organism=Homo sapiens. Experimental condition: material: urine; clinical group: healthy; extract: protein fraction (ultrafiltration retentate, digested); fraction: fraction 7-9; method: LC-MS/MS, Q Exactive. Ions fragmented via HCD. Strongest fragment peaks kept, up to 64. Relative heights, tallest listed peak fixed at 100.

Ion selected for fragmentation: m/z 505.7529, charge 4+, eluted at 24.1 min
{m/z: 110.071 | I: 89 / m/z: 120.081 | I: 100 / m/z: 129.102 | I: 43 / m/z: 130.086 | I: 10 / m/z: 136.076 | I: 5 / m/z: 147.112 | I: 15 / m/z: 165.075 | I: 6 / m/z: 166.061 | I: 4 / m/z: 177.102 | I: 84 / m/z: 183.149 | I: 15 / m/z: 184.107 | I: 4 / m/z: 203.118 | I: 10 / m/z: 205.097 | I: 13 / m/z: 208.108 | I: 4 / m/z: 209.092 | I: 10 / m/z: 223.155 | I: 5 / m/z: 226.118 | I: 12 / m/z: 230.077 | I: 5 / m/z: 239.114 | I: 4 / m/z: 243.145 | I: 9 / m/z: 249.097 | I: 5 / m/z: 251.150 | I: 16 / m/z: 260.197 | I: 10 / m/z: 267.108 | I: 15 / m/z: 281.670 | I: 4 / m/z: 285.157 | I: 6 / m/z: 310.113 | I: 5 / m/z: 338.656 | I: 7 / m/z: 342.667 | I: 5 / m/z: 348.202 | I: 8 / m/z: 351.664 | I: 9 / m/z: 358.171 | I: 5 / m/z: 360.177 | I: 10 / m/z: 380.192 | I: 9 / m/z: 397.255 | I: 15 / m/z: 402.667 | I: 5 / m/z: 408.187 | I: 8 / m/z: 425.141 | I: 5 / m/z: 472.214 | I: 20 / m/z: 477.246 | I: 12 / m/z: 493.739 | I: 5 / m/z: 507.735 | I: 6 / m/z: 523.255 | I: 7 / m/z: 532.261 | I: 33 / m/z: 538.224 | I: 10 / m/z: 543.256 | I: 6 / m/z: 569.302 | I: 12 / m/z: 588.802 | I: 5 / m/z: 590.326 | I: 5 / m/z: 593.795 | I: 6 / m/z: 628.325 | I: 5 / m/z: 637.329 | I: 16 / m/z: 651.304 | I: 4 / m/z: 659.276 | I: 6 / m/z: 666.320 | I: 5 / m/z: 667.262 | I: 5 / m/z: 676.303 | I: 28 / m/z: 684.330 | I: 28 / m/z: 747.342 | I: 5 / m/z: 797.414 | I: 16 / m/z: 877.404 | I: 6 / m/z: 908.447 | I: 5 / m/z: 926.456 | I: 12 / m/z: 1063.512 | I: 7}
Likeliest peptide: GFNKNDAPLHEIN[+0.9840]GDHLK - 99%
Elemental formula: C88H134N26O29; Error: +0.7 ppm; Backbone bonds with an ion: 12 of 17; Organism: Homo sapiens; Measured neutral mass: 2018.982 Da
Identified fragments: 120.08 immonium F, 110.07 immonium H, 177.10 a2+, 129.10 y1-H2O+, 532.26 y9++, 684.33 y6+, 676.30 b6+, 472.21 int. NKND, 251.15 int. LH, 637.33 y11++, 797.41 y7+, 267.11 int. HE, 397.26 y3+, 147.11 y1+, 205.10 b2+, 569.30 y5+, 926.46 y8+, 477.25 int. PLHE, 130.09 y1-NH3+, 260.20 y2+, 243.15 int. NK, 380.19 int. LHE, 348.20 int. PLH, 1063.51 y9+, 338.66 b6++, 523.26 y9-H2O++, 659.28 b6-NH3+, 285.16 y5++, 588.80 y10++, 908.45 y16++, 747.34 b7+, 425.14 int. N[+0.9840]GDH, 230.08 int. ND, 310.11 int. GDH, 666.32 y6-H2O+, 223.16 int. LH-CO, 358.17 int. KND, 628.33 y11-H2O++, 590.33 int. PLHEI, 249.10 int. HE-H2O, 342.67 y6++, 239.11 int. HE-CO